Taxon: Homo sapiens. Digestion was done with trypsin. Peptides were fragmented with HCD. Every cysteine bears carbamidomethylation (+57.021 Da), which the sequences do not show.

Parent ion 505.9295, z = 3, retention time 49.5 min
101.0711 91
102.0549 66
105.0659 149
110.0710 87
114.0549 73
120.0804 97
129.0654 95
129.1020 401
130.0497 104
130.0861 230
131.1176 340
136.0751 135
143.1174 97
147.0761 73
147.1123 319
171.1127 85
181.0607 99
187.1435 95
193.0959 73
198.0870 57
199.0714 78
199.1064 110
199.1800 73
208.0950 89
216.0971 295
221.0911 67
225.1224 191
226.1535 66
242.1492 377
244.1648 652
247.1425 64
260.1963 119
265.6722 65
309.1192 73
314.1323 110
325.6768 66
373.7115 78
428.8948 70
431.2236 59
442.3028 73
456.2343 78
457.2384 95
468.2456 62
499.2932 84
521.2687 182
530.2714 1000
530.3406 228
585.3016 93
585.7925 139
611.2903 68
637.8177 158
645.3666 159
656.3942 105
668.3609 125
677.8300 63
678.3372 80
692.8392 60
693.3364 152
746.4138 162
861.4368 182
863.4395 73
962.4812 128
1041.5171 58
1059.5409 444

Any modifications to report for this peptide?
No.

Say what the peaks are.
{"147.1123": "y1+", "260.1963": "y2+", "530.3406": "y5+", "265.6722": "y5++", "645.3666": "y6+", "746.4138": "y7+", "373.7115": "y7++", "861.4368": "y8+", "431.2236": "y8++", "962.4812": "y9+", "1059.5409": "y10+", "530.2714": "y10++", "637.8177": "y12++", "242.1492": "b2+", "457.2384": "b4+", "129.1020": "y1-H2O+", "130.0861": "y1-NH3+", "521.2687": "y10-H2O++", "585.3016": "y11-H2O++", "585.7925": "y11-NH3++", "692.8392": "y13-H2O++", "693.3364": "y13-NH3++", "225.1224": "b2-NH3+", "171.1127": "int(PT-CO)", "198.0870": "int(QS-H2O)", "199.1064": "int(PT)", "216.0971": "int(QS)", "314.1323": "int(PTD)", "101.0711": "immonium Q"}

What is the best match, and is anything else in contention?
LQSQPTDTDGGRLK, probability 0.99

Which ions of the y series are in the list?
y1, y2, y5, y6, y7, y8, y9, y10 and y12.

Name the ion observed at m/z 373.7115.
m/z 373.7115 is assigned as y7++, that is, the last 7 residues (TDGGRLK), charge 2+.

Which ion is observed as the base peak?
Ion y10++ is the peak at m/z 530.2714: the last 10 residues (PTDTDGGRLK), charge 2+.